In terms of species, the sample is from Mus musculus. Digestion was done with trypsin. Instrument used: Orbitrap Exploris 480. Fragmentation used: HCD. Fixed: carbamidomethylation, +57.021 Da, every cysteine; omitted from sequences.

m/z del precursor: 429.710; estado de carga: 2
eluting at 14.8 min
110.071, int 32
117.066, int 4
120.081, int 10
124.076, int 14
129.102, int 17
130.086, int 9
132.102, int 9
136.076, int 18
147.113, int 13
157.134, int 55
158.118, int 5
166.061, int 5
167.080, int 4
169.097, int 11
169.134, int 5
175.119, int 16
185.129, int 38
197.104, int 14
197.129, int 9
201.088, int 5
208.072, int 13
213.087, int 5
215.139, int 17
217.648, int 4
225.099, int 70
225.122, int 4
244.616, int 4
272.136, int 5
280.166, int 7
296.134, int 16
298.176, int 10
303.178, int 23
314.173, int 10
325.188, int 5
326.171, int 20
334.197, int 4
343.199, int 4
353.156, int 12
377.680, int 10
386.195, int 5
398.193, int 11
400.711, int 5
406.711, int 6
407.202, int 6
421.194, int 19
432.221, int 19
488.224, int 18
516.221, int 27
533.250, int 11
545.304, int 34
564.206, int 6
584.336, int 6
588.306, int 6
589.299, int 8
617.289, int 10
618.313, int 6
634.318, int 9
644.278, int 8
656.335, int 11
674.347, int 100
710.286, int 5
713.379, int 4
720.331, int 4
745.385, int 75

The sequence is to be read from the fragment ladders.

The neutral mass of the precursor (m/z 429.710, 2+) is 857.405 Da.

The y ions, taken from the C-terminus, build up from water plus a proton (19.018):
y1 132.102: +113.084 = L/I
y2 215.139: +83.037 = T(-18.01)
y3 343.199: +128.060 = Q
y(n) 634.318: +291.119 = a mass that would fit Q + Y
Last y -> MH+ (whole peptide): 224.09 = a mass that would fit H + S

From a start of one proton (1.007), the b ions read from the N-terminal end:
b2 225.099: +224.092 = a mass that would fit H + S
b3 296.134: +71.035 = A
b4 353.156: +57.022 = G
b5 516.221: +163.065 = Y
b6 644.278: +128.057 = Q
How far from the last b ion to MH+ minus water? 196.12 = a mass that would fit P + V

What the steps support is {224.092}AGYQT(-18.01)L; they leave the rest open. Mass does not tell L from I, so L stands for either.

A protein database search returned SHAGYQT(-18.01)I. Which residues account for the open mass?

The gap of 224.092 is SH, calculated 224.091.
Calculated mass 857.403 Da; observed 857.405 Da.

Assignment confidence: high, 90%
Peak assignments:
m/z 132.102: y1
m/z 215.139: y2
m/z 343.199: y3
m/z 634.318: y6
m/z 386.195: y7 2+
m/z 225.099: b2
m/z 296.134: b3
m/z 353.156: b4
m/z 516.221: b5
m/z 644.278: b6
m/z 197.129: y2-H2O
m/z 325.188: y3-H2O
m/z 326.171: y3-NH3
m/z 617.289: y6-NH3
m/z 377.680: y7-NH3 2+
m/z 710.286: b7-NH3
m/z 197.104: a2
m/z 488.224: a5
m/z 421.194: p-NH3 2+
m/z 110.071: immonium H
m/z 136.076: immonium Y